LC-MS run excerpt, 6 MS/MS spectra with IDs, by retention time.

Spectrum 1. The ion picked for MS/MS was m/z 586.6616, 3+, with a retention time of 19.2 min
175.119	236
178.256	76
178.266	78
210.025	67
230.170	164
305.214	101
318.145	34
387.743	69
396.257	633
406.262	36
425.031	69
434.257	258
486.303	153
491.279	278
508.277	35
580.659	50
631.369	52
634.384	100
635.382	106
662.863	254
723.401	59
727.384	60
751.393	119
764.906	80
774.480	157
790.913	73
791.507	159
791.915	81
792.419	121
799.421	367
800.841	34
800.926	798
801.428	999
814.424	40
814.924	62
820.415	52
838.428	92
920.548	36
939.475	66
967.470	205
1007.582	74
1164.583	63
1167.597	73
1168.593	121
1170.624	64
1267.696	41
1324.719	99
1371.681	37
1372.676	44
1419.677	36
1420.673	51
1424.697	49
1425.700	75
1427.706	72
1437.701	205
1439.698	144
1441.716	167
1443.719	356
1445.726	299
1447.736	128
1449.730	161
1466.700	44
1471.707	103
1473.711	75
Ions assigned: y1 +R 175.12; y4 +PSK[+304.2071] 791.51; y4^2+ 396.26; y5 +E 920.55; y6 +S 1007.58; y8 +PY 1267.70; y9 +G 1324.72; y9^2+ 662.86; b1 +[+304.2071]-E 434.26; b2 +G 491.28; b4 +PY 751.39; b5 +S 838.43; b6 +E 967.47; y4-NH3 774.48; y4-NH3^2+ 387.74; b5-H2O 820.42; a1 406.26; a4 723.40; a6 939.48; p-H2O^3+ 580.66; internal GPY 318.15; intact tag 305.21
Candidate: [+304.2071]-EGPYSEPSK[+304.2071]R
Confidence: confident
Theoretical neutral mass: 1756.9605 Da
Taxon: Mus musculus
Order taken from the database: P3-Y4, P7-K9

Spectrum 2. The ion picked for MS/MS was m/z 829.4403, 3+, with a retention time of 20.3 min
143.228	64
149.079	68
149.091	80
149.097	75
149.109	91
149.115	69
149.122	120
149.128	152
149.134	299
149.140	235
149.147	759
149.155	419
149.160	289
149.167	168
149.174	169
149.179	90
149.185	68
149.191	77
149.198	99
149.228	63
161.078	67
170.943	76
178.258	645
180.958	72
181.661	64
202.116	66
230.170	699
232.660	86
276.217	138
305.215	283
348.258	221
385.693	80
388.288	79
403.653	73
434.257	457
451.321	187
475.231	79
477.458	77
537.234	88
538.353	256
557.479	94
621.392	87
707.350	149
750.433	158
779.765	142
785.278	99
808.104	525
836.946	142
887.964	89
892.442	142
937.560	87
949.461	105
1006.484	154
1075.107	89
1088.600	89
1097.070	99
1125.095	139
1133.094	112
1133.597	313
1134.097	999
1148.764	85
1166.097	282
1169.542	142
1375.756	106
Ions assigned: y1 +K[+304.2071] 451.32; y2 +S 538.35; b1 +[+304.2071]-E 434.26; b4 +SGE 707.35; b6 +GQ 892.44; b7 +G 949.46; b8 +G 1006.48; b9 +Y 1169.54; b11^2+ +AK[+304.2071] 836.95; y3-CH4SO 621.39; y4-CH4SO 750.43; p-CH4SO^3+ 808.10; intact tag 305.22
Candidate: [+304.2071]-ESGEGQGGYAK[+304.2071]EM[+15.9949]SK[+304.2071]
Confidence: fairly confident
Theoretical neutral mass: 2485.2940 Da
Taxon: Mus musculus
Order taken from the database: S2-E4, G5-Q6, A10-K11, E12-M13

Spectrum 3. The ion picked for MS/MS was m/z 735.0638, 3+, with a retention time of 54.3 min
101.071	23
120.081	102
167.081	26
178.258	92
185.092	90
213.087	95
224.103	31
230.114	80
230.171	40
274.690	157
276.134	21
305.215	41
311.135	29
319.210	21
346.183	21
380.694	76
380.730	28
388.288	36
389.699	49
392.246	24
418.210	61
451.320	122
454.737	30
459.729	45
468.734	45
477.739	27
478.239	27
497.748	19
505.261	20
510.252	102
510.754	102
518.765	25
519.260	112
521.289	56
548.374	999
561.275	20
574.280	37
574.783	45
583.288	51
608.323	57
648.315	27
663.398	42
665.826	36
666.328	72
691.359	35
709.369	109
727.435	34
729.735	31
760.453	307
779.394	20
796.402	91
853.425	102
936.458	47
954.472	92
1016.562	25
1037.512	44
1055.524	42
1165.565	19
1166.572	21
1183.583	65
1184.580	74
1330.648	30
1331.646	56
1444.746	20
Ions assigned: y1 +K[+304.2071] 451.32; y2 +P 548.37; y2^2+ 274.69; y3 +D 663.40; y4 +P 760.45; y4^2+ 380.73; b1 +[+304.2071]-S 392.25; b2 +E 521.29; b3 +S 608.32; b4 +T 709.37; b5 +S 796.40; b6 +G 853.43; b7 +T 954.47; b8 +T 1055.52; b9 +Q 1183.58; b10 +F 1330.65; b4-H2O 691.36; b7-H2O 936.46; b8-H2O 1037.51; b9-H2O 1165.57; internal PD-CO 185.09; internal PD 213.09; internal TQ 230.11; internal QF 276.13; imm(Q) 101.07; imm(F) 120.08; intact tag 305.22; b9-H2O isotope 1166.57; b9 isotope 1184.58
Candidate: [+304.2071]-SESTSGTTQFIPDPK[+304.2071]
Confidence: confident
Theoretical neutral mass: 2202.1665 Da
Taxon: Mus musculus
Order taken from the database: none

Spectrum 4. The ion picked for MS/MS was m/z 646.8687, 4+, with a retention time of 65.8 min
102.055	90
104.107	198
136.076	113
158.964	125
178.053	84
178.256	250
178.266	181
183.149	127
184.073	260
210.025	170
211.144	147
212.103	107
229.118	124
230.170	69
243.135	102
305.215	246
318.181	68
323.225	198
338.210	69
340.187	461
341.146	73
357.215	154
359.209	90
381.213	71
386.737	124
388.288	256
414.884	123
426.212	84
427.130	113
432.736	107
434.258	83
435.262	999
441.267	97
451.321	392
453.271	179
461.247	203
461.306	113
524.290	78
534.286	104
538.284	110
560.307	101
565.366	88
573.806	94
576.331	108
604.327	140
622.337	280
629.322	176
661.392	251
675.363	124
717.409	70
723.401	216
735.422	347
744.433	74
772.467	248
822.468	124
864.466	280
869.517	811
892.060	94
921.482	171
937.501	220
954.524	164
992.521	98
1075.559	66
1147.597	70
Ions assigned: y1 +K[+304.2071] 451.32; y3^2+ +SH 338.21; y4 +P 772.47; y4^2+ 386.74; y5 +P 869.52; y5^2+ 435.26; y9^2+ 661.39; y9^3+ 441.27; b1 +[+304.2071]-E 434.26; b3 +TS 622.34; b4 +L 735.42; b5 +E 864.47; b6 +G 921.48; b7 +A 992.52; b3-H2O 604.33; b4-H2O 717.41; b8-H2O 1075.56; internal PL-CO 183.15; internal PL 211.14; internal LE 243.14; internal PLE 340.19; internal PLEI 453.27; imm(E) 102.06; intact tag 305.22
Candidate: [+304.2071]-ETSLEGATAVPLEIPPSHK[+304.2071]
Confidence: confident
Theoretical neutral mass: 2583.4405 Da
Taxon: Mus musculus
Order taken from the database: T2-S3, T8-V10, P11-I14, S17-H18

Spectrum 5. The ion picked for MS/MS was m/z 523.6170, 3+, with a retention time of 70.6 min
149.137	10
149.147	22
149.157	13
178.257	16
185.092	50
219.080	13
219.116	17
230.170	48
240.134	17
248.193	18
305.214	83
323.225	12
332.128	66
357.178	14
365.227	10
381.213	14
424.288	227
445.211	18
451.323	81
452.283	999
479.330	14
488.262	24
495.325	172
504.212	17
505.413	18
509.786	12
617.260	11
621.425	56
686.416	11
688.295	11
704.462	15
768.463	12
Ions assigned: y1 +K[+304.2071] 451.32; y3 +VA 621.43; y4 +M[+15.9949] 768.46; b2 +[+42.0106]-AA 185.09; b3 +M[+15.9949] 332.13; b4 +L 445.21; b6 +GD 617.26; b7 +A 688.30; y4-CH4SO 704.46; b4-CH4SO 381.21; intact tag 305.21
Candidate: [+42.0106]-AAM[+15.9949]LGDAIM[+15.9949]VAK[+304.2071]
Confidence: fairly confident
Theoretical neutral mass: 1567.8274 Da
Taxon: Mus musculus
Order taken from the database: A1-A2, G5-D6, V10-A11

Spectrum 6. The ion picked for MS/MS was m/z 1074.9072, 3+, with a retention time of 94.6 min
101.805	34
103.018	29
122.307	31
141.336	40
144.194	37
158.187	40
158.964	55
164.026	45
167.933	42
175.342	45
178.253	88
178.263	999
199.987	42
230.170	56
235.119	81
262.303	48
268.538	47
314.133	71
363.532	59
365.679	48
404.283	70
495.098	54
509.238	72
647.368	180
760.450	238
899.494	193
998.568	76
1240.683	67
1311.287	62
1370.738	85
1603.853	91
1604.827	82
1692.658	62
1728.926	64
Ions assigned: y8 899.49; y9 +V 998.57; y11 +LE 1240.68; y14 +PHE 1603.85; b1 +[+304.2071]-V 404.28; b3 +QD 647.37; b4 +L 760.45; internal PTD 314.13; internal HELE 509.24
Candidate: [+304.2071]-VQDLPTDVQTAFPHELEVPVLSEAQR
Confidence: fairly confident
Theoretical neutral mass: 3221.6893 Da
Taxon: Mus musculus
Order taken from the database: Q2-D3, P5-F12, P13-E15, L16-E17, P19-R26

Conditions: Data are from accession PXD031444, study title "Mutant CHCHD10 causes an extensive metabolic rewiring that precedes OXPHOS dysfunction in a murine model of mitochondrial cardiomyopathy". organism=Mus musculus. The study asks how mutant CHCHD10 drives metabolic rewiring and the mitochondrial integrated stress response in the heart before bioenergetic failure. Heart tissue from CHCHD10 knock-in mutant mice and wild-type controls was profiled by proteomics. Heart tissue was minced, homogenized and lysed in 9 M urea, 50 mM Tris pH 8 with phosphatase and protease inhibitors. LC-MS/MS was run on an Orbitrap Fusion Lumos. Protein digestion was performed with trypsin. Setup: Orbitrap Fusion Lumos, HCD.